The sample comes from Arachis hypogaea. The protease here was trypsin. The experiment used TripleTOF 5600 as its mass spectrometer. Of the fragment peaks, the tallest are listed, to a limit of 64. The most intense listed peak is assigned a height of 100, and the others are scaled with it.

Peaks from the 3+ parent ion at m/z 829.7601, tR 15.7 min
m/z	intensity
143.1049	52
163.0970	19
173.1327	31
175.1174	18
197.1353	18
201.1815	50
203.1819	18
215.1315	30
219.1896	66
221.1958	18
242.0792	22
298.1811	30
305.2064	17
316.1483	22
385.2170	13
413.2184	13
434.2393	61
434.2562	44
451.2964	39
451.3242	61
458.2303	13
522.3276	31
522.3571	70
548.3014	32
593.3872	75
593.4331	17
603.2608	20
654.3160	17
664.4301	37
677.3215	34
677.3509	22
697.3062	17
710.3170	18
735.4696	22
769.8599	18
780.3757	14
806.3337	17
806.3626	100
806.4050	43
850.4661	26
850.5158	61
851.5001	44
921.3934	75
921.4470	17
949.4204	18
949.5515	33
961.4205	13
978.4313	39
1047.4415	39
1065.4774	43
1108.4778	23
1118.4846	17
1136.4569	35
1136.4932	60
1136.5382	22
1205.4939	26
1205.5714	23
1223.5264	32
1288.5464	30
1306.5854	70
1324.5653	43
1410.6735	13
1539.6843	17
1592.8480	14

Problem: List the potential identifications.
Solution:
1. [+304.2054]-ENEEN[+0.9840]GSASTLTVDAAAAK[+304.2054], 95%

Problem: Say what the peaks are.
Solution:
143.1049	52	?
163.0970	19	?
173.1327	31	?
175.1174	18	?
197.1353	18	?
201.1815	50	?
203.1819	18	?
215.1315	30	?
219.1896	66	?
221.1958	18	?
242.0792	22	?
298.1811	30	?
305.2064	17	?
316.1483	22	TVD internal
385.2170	13	?
413.2184	13	?
434.2393	61	?
434.2562	44	b1
451.2964	39	?
451.3242	61	y1
458.2303	13	?
522.3276	31	?
522.3571	70	y2
548.3014	32	b2
593.3872	75	y3
593.4331	17	?
603.2608	20	?
654.3160	17	?
664.4301	37	y4
677.3215	34	?
677.3509	22	b3
697.3062	17	?
710.3170	18	?
735.4696	22	y5
769.8599	18	?
780.3757	14	?
806.3337	17	?
806.3626	100	?
806.4050	43	?
850.4661	26	?
850.5158	61	?
851.5001	44	?
921.3934	75	b5
921.4470	17	?
949.4204	18	?
949.5515	33	y7
961.4205	13	b6-NH3
978.4313	39	b6
1047.4415	39	b7-H2O
1065.4774	43	b7
1108.4778	23	?
1118.4846	17	b8-H2O
1136.4569	35	?
1136.4932	60	b8
1136.5382	22	?
1205.4939	26	?
1205.5714	23	?
1223.5264	32	b9
1288.5464	30	?
1306.5854	70	b10-H2O
1324.5653	43	b10
1410.6735	13	?
1539.6843	17	?
1592.8480	14	?